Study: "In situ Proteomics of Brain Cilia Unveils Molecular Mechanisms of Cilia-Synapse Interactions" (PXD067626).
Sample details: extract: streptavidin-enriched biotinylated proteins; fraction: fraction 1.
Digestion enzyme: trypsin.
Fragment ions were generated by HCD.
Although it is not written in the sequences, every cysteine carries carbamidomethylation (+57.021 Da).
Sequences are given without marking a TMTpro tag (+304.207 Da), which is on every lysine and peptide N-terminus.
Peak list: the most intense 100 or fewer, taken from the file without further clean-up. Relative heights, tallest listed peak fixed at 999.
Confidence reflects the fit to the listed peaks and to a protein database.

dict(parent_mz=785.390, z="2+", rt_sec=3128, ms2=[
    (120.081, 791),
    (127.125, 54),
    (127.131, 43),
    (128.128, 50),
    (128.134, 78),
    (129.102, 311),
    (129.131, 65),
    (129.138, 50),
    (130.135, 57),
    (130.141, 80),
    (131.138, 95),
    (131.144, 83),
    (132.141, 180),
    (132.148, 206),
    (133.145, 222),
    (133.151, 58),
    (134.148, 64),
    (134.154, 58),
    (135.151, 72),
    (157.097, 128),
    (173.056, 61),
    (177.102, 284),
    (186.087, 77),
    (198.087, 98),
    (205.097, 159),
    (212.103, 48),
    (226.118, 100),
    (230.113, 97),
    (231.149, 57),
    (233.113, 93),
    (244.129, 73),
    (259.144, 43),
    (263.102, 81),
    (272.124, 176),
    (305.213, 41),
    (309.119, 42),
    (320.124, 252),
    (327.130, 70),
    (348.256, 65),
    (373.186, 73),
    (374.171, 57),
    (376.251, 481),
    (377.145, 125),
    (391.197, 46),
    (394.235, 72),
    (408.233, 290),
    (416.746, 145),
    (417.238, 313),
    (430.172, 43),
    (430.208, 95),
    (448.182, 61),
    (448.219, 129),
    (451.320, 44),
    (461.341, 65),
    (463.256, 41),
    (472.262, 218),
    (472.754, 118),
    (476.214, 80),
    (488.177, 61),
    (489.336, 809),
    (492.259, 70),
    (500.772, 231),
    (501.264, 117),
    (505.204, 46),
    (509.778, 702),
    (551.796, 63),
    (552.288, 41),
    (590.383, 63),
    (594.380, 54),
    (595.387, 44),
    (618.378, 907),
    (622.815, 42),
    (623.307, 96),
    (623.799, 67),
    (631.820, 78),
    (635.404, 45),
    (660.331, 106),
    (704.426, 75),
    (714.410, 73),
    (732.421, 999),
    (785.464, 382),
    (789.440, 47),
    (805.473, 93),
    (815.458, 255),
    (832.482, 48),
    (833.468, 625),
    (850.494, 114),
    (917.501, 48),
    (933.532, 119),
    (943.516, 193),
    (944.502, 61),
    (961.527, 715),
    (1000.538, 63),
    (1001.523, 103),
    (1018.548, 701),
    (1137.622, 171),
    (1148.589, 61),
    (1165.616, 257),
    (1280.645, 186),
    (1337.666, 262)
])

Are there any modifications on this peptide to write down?
No reportable modification.

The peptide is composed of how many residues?
12 residues.

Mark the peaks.
233.113	y2
376.251	b1
489.336	b2
618.378	b3
732.421	b4
833.468	b5
961.527	b6
1018.548	b7
1165.616	b8
1280.645	b9
1337.666	b10
272.124	y3-H2O
714.410	b4-H2O
815.458	b5-H2O
943.516	b6-H2O
944.502	b6-NH3
1000.538	b7-H2O
1001.523	b7-NH3
1148.589	b8-NH3
348.256	a1
461.341	a2
590.383	a3
704.426	a4
805.473	a5
933.532	a6
1137.622	a8
129.102	GV-CO internal
157.097	GV internal
173.056	DG internal
177.102	GF-CO internal
186.087	QG internal
205.097	GF internal
212.103	TQ-H2O internal
230.113	TQ internal
263.102	FD internal
320.124	GFD internal
377.145	GFDG internal
448.182	QGFD internal
120.081	F immonium
305.213	whole tag
127.125	reporter ion
127.131	reporter ion
128.128	reporter ion
128.134	reporter ion
129.131	reporter ion
129.138	reporter ion
130.135	reporter ion
130.141	reporter ion
131.138	reporter ion
131.144	reporter ion
132.141	reporter ion
132.148	reporter ion
133.145	reporter ion
133.151	reporter ion
134.148	reporter ion
134.154	reporter ion
135.151	reporter ion

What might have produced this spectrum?
AIENTQGFDGVD
Estimated probability: 0.99

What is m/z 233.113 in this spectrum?
The peak at m/z 233.113 is y2: the last 2 residues (VD), charge 1+.

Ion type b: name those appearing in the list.
b1, b2, b3, b4, b5, b6, b7, b8, b9 and b10.